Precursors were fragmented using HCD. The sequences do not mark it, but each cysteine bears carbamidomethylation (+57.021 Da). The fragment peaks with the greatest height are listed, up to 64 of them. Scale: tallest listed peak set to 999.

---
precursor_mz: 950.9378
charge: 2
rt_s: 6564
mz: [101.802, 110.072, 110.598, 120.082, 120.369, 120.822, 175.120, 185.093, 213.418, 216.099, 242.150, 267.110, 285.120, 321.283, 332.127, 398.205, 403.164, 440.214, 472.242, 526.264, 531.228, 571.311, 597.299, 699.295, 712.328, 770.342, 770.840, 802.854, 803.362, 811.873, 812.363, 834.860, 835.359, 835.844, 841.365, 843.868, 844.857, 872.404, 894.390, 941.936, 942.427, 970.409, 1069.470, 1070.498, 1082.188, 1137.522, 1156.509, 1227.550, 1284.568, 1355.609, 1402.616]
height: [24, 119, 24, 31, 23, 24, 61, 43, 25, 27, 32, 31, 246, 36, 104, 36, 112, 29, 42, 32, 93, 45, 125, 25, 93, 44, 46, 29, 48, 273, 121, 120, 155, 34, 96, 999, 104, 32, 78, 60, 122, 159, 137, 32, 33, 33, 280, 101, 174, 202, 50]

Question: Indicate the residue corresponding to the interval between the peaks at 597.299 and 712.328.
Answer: The gap amounts to 115.029; the matching residue is aspartate (D) at residue mass 115.027.

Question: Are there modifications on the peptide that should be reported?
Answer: Yes, this peptide has oxidation on M5.

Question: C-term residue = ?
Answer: Glutamate (E).

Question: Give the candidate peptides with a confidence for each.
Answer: LTPSM[+15.9949]AGASVEEDAQLHE
P(correct): 99%

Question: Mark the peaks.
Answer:
ion	m/z
y2	285.120
y3	398.205
y4	526.264
y5	597.299
y6	712.328
y7	841.365
y8	970.409
y9	1069.470
y10	1156.509
y11	1227.550
y12	1284.568
y13	1355.609
y16++	843.868
y17++	894.390
y2-H2O	267.110
y16-CH4SO++	811.873
y16-H2O++	834.860
y16-NH3++	835.359
parent-H2O++	941.936
parent-NH3++	942.427
int. PS	185.093
int. GAS	216.099
int. QL	242.150
int. PSM[+15.9949]	332.127
int. PSM[+15.9949]A	403.164
imm. H	110.072

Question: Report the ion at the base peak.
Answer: The ion y16++ accounts for m/z 843.868: the last 16 residues (PSMAGASVEEDAQLHE), charge 2+.